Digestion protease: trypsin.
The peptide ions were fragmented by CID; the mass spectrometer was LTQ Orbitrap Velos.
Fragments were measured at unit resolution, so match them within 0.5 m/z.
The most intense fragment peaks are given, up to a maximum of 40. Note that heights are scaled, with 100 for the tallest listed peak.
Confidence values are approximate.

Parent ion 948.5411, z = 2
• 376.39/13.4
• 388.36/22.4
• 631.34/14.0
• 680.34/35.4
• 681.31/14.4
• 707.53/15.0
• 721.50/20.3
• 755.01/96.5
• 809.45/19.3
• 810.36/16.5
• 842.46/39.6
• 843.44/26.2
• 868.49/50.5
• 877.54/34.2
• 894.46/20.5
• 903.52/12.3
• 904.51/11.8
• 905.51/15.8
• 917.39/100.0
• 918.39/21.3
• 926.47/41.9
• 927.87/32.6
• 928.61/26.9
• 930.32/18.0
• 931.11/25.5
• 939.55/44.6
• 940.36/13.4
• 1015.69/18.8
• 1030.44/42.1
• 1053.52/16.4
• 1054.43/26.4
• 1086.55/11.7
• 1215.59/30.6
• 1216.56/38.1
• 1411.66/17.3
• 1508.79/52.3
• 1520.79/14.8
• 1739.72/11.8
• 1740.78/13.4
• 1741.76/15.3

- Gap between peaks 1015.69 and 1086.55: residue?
  Subtraction gives 70.86, which matches the residue mass of alanine (A) (71.04).

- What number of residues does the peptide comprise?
  14 residues long.

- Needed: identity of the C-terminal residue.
  K = lysine.

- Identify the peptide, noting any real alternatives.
  [TMT6plex]-SAPPC[Nethylmaleimide]ASPTVGVVK[TMT6plex]
Confidence: almost certain

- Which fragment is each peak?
  755.01 (y12^2+); 1508.79 (y12); 939.55 (prec-18^2+); 928.61 (y7); 388.36 (b2); 1015.69 (y8); 1411.66 (y11); 1520.79 (b13); 631.34 (y4); 376.39 (y1); 1086.55 (y9)

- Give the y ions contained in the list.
  y1, y4, y7, y8, y9, y11 and y12.

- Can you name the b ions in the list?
  b2 and b13.

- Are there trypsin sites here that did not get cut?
  None present.